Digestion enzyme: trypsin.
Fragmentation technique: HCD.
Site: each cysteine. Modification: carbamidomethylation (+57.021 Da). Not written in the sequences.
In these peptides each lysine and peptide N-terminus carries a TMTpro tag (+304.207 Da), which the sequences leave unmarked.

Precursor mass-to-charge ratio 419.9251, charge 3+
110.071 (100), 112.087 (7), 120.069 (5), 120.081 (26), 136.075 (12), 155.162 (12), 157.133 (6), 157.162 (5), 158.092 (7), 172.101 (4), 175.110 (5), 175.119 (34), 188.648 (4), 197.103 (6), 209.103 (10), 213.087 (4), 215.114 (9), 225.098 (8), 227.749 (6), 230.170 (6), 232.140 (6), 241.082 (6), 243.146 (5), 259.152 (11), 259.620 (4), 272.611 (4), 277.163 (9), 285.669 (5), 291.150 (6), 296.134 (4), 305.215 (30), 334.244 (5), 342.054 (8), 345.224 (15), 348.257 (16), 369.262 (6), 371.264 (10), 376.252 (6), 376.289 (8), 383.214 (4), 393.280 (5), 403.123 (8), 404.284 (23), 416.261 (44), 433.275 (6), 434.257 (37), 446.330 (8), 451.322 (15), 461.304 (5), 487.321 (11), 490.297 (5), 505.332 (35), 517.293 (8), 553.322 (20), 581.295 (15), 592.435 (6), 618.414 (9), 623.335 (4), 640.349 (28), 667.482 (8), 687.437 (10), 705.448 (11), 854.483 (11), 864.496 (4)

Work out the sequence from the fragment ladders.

For the precursor at m/z 419.9251 in charge state 3+, the neutral mass is 1256.753 Da.

y ions read from the C-terminal end; the starting point is water plus a proton (19.018):
y1 175.119: +156.101 = R
y2 232.140: +57.021 = G
y3 345.224: +113.084 = L/I
y4 416.261: +71.037 = A
y5 553.322: +137.061 = H
y6 640.349: +87.027 = S
y8 854.483: +214.134 = possibly L/I + T (order not shown)
MH+ - last y ion: 403.28 = V with the terminal +304.21

b series (read from the N-terminus; start 1.007, a proton):
b1 404.284: +403.277 = V with the terminal +304.21
b2 505.332: +101.048 = T
b3 618.414: +113.082 = L/I
b4 705.448: +87.034 = S

The matched peptide is VTISHAIGR, calculated mass 1256.753 Da. The steps do not tell L from I, so the letters chosen there are not shown by the ladders.

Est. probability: 0.99
Interpreted peaks:
  110.071 imm. H
  112.087 imm. R-NH3
  158.092 y(1)-NH3
  175.119 y(1)
  197.103 int(SH-CO)
  209.103 int(HA)
  215.114 y(2)-NH3
  225.098 int(SH)
  232.140 y(2)
  277.163 y(5)++
  296.134 int(SHA)
  305.215 cleaved tag
  345.224 y(3)
  376.289 a(1)
  404.284 b(1)
  416.261 y(4)
  487.321 b(2)-H2O
  505.332 b(2)
  553.322 y(5)
  618.414 b(3)
  640.349 y(6)
  687.437 b(4)-H2O
  705.448 b(4)
  854.483 y(8)